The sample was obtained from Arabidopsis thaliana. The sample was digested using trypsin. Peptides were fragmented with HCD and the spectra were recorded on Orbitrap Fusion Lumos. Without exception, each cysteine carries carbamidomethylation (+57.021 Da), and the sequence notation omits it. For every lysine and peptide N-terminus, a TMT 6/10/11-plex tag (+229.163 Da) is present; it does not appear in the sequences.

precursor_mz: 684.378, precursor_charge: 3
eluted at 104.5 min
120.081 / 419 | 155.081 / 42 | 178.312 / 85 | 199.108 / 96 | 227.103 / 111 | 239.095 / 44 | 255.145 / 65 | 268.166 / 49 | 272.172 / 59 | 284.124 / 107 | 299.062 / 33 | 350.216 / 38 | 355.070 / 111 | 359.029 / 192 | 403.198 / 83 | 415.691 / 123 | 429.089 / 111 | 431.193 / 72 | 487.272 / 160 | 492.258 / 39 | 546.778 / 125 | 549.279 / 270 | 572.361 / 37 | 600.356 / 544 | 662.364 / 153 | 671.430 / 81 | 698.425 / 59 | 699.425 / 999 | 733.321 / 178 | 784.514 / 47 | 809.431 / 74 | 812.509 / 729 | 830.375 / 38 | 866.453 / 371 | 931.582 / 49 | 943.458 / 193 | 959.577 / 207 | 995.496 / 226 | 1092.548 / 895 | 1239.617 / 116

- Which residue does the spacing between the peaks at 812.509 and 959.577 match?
  A difference of 147.068 is observed; it matches phenylalanine (F), residue mass 147.068.

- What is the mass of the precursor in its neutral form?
  M = (m/z − 1.00728) × 3 = 2050.112 Da.

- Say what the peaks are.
  272.17  y2
492.26  y4
549.28  y5
662.36  y6
809.43  y7
866.45  y8
995.50  y9
1092.55  y10
546.78  y10++
1239.62  y11
487.27  b3
600.36  b4
699.43  b5
812.51  b6
959.58  b7
255.15  y2-NH3
572.36  a4
671.43  a5
784.51  a6
931.58  a7
199.11  int(PE-CO)
227.10  int(PE)
284.12  int(PEG)
431.19  int(FPEG)
120.08  imm. F

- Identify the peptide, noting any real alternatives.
  GAELVLFPEGFIGGYPR (prob. 0.99)

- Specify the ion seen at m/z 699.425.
  Identity of m/z 699.425: b5 - the first 5 residues (GAELV), charge 1+.

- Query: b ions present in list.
  b3, b4, b5, b6 and b7.

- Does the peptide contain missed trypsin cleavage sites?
  Count: 0.

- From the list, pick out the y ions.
  y2, y4, y5, y6, y7, y8, y9, y10 and y11.